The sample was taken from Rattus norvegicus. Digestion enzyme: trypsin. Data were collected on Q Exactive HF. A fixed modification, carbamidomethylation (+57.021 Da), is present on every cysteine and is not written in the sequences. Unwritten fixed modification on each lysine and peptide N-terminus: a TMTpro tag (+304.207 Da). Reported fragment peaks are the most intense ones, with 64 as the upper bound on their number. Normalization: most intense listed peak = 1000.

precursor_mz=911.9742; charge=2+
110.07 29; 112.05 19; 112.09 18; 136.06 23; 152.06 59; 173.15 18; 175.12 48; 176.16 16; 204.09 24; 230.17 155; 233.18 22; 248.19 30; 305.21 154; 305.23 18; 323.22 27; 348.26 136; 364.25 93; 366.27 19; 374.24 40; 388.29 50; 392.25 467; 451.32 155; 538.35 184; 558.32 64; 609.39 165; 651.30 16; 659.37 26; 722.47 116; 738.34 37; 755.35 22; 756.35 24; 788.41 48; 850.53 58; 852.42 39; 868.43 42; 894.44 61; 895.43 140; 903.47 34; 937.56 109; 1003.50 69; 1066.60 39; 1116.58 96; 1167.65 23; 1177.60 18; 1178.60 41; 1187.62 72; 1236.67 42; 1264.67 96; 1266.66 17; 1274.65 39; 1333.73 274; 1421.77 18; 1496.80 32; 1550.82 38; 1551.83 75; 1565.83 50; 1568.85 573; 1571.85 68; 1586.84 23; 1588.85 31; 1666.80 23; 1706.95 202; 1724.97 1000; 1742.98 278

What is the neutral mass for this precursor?
The neutral mass is 1821.934 Da, from (m/z − 1.00728) × 2.

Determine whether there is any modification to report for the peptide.
Yes, the peptide bears phosphorylation on S3.

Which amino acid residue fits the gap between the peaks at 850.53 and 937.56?
Gap: 87.03 | Match: serine (S) | Residue mass: 87.03

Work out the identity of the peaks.
451.32  y(1)
538.35  y(2)
609.39  y(3)
722.47  y(4)
850.53  y(5)
937.56  y(6)
1066.60  y(7)
1167.65  y(8)
392.25  b(1)
1236.67  y(9)-H3PO4
1333.73  y(10)-H3PO4
558.32  b(3)-H3PO4
659.37  b(4)-H3PO4
788.41  b(5)-H3PO4
1003.50  b(7)-H3PO4
1116.58  b(8)-H3PO4
1187.62  b(9)-H3PO4
1274.65  b(10)-H3PO4
364.25  a(1)
305.21  whole tag

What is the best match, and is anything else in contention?
SPS(+79.97)TESQLASK
Confidence in the match: firm